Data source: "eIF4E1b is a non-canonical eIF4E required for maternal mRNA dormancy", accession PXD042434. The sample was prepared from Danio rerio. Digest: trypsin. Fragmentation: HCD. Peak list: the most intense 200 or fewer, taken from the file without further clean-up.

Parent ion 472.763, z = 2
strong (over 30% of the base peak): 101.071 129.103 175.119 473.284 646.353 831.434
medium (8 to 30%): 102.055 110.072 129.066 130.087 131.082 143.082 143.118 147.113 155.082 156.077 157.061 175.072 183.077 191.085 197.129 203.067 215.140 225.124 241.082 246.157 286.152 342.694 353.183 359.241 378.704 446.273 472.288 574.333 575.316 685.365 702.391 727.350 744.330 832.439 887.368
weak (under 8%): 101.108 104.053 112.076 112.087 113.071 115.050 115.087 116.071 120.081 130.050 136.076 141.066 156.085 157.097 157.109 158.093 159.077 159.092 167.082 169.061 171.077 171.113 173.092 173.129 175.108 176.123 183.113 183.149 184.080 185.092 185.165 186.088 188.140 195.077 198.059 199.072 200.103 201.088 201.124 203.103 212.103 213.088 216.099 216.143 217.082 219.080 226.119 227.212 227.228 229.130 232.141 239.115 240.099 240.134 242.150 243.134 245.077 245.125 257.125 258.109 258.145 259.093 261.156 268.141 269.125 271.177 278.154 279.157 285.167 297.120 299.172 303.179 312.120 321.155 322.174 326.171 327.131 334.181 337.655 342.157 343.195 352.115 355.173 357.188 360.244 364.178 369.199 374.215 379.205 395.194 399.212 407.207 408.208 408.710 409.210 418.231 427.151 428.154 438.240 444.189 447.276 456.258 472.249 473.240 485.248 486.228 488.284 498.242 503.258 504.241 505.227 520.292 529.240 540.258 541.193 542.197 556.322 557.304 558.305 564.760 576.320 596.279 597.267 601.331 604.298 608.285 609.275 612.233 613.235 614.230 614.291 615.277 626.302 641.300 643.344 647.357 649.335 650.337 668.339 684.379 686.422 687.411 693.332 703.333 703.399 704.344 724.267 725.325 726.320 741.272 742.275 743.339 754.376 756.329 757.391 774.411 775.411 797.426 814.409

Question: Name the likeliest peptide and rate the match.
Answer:
1. LGQASEIAR (high)

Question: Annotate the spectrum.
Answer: y1 175.12; y2 246.16; y3 359.24; y4 488.28; y5 575.32; y6 646.35; y7 774.41; y8 831.43; b2 171.11; b3 299.17; y1-H2O 157.11; y1-NH3 158.09; y2-NH3 229.13; y5-H2O 557.30; y7-NH3 757.39; y7-H2O 2+ 378.70; y8-NH3 814.41; b4-NH3 353.18; a2 143.12; a3 271.18; GQA internal 257.13; imm. Q 101.07; imm. E 102.06; imm. R-NH3 112.09; y1 isotope 176.12; y3 isotope 360.24; y7-H2O 2+ isotope 379.21; y5-H2O isotope 558.31; y5 isotope 576.32; y6 isotope 647.36; y7 isotope 775.41; y8 isotope 832.44